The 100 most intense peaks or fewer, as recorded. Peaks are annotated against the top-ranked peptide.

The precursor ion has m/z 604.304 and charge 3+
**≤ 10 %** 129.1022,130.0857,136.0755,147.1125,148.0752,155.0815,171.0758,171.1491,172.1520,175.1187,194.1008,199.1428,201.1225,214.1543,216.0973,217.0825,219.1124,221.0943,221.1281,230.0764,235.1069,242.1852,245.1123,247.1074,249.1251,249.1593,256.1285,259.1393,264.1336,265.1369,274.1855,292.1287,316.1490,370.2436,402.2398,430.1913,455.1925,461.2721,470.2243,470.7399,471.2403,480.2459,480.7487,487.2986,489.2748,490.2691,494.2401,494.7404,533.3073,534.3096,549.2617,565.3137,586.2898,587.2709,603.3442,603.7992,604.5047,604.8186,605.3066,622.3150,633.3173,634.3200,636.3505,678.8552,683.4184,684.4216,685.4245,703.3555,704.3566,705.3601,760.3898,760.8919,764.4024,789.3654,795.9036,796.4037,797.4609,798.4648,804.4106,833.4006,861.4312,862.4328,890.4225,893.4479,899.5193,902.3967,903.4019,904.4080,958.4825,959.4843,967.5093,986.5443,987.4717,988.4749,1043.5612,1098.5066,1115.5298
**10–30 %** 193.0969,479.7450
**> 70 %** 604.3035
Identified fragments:
mz,ion
147.11,y1
461.27,y4
633.32,y6
704.36,y7
833.40,y8
890.42,y9
987.47,y10
494.24,y10²⁺
1115.53,y11
622.32,y12²⁺
678.86,y13²⁺
760.39,y14²⁺
795.90,y15²⁺
221.09,b1
292.13,b2
455.19,b3
129.10,y1-H2O
130.09,y1-NH3
1098.51,y11-NH3
549.26,y11-H2O²⁺
193.10,a1
264.13,a2
604.30,prec³⁺
370.24,internal LKQ
430.19,internal DSQV
533.31,internal YLKQ
136.08,imm. Y
194.10,a1 M+1
265.14,a2 M+1
494.74,y10²⁺ M+1
534.31,internal YLKQ M+1
634.32,y6 M+1
705.36,y7 M+1
760.89,y14²⁺ M+1
796.40,y15²⁺ M+1
988.47,y10 M+1
Rank 1: [+57.0215]-YAYLKQPGEAGDSQVK
Probability: 85%
PTMs: carbamidomethylation on the N-terminus | Calculated mass: 1809.8897 Da | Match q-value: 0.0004 | Observed mass: 1809.890 Da | Stretches of unproven order: G11-D12, S13-V15

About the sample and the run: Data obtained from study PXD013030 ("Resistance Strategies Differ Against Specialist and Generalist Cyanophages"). The peptides result from digestion with trypsin. MS instrument: Q Exactive | fragmentation: HCD.